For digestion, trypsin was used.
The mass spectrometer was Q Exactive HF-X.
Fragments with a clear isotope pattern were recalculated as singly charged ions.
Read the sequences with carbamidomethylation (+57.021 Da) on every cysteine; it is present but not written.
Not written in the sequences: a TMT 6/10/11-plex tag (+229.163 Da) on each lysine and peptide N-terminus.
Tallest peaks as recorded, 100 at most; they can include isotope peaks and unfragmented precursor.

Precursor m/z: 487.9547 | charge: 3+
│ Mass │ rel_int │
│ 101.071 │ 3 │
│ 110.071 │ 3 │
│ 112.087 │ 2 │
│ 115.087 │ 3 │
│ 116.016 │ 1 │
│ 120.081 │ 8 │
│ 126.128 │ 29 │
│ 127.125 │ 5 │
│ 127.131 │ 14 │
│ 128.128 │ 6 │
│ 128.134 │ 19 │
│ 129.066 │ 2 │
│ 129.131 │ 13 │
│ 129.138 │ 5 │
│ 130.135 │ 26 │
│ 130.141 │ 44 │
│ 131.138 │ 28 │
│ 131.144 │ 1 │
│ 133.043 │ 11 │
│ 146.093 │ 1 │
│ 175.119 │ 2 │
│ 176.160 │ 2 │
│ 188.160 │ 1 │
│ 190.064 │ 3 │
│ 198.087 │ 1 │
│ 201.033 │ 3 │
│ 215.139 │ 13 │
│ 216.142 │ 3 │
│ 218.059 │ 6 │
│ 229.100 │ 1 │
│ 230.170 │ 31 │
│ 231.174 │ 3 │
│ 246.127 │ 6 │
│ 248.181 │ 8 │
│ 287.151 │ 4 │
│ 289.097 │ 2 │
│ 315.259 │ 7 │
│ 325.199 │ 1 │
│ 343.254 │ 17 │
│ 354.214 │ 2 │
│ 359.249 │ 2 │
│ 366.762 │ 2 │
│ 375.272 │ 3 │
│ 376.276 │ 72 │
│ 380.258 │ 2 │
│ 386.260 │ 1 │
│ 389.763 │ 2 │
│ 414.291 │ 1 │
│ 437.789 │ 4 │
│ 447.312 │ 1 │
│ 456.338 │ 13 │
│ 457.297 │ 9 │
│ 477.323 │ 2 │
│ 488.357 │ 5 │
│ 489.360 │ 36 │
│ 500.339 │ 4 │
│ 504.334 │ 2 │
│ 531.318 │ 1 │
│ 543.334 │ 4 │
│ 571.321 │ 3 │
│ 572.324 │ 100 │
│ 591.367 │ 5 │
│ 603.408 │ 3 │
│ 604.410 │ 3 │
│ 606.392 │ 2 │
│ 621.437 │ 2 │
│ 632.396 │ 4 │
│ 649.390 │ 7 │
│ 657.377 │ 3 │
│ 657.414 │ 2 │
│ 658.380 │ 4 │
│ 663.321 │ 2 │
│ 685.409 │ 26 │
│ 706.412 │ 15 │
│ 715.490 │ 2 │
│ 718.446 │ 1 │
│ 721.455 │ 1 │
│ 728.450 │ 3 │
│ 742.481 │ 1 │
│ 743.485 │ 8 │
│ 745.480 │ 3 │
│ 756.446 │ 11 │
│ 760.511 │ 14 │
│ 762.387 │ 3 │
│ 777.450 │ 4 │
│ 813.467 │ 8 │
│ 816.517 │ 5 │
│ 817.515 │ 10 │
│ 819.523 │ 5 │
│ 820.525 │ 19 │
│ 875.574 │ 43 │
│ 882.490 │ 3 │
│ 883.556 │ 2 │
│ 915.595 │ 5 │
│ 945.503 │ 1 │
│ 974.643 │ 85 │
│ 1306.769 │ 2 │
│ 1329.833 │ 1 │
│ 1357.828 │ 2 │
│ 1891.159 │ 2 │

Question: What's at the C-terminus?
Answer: The residue is lysine (K).

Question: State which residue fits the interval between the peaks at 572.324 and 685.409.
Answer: The observed gap, 113.085, agrees with the residue mass of leucine or isoleucine (L/I), 113.084.

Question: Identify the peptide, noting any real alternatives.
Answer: LNDLAGCIK
Estimated probability: 99%

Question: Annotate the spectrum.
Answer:
126.128	tag reporter
127.125	tag reporter
127.131	tag reporter
128.128	tag reporter
128.134	tag reporter
129.131	tag reporter
129.138	tag reporter
130.135	tag reporter
130.141	tag reporter
131.138	tag reporter
131.144	tag reporter
133.043	immonium C(cam)
230.170	intact tag
231.174	intact tag M+1
289.097	int AGC
315.259	a1+
325.199	y3++
343.254	b1+
359.249	y1-NH3+
376.276	y1+
457.297	b2+
572.324	b3+
649.390	y3+
657.414	a4+
685.409	b4+
706.412	y4+
728.450	a5+
756.446	b5+
777.450	y5+
813.467	b6+

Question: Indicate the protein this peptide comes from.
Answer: Aldehyde dehydrogenase 1A1 (ALDH1A1, P00352), residues 120 to 128.

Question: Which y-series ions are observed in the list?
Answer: y1, y3, y4 and y5.

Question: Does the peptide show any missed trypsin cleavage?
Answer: There are none.

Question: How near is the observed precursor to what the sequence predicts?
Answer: Calculation gives m/z 487.9548, hence an error of -0.3 ppm.